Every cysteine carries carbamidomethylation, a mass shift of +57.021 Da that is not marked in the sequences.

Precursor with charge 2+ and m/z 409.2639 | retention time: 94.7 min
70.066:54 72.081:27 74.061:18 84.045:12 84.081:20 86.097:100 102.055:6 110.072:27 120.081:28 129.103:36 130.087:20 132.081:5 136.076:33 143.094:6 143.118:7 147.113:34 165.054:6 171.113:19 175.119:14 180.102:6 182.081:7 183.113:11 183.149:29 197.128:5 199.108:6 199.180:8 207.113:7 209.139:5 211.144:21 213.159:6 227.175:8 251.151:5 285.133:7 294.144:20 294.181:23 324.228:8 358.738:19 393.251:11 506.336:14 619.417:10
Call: TPIIVFK
Match probability: 99%
Elemental formula: C41H68N8O9 | Calculated mass: 816.5109 Da | Intensity explained: 73% | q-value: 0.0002
Matched peaks:
70.066 54 Imm-P
72.081 27 Imm-V
74.061 18 a1
84.045 12 none
84.081 20 Imm-K-NH3
86.097 100 Imm-L/I
102.055 6 none
110.072 27 none
120.081 28 Imm-F
129.103 36 y1-H2O
130.087 20 y1-NH3
132.081 5 none
136.076 33 none
143.094 6 none
143.118 7 none
147.113 34 y1
165.054 6 none
171.113 19 a2
175.119 14 none
180.102 6 none
182.081 7 none
183.113 11 none
183.149 29 internal-PI-CO
197.128 5 none
199.108 6 b2
199.180 8 internal-II-CO
207.113 7 none
209.139 5 none
211.144 21 internal-PI
213.159 6 internal-IV
227.175 8 internal-II
251.151 5 none
285.133 7 none
294.144 20 none
294.181 23 y2
324.228 8 internal-PII
358.738 19 y6(2+)
393.251 11 y3
506.336 14 y4
619.417 10 y5

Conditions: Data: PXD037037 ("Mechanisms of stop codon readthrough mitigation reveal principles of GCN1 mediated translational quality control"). Organisms in this study: Caenorhabditis elegans and Homo sapiens. Enzyme: trypsin. The measurements used Q Exactive HF as the mass spectrometer and HCD for fragmentation.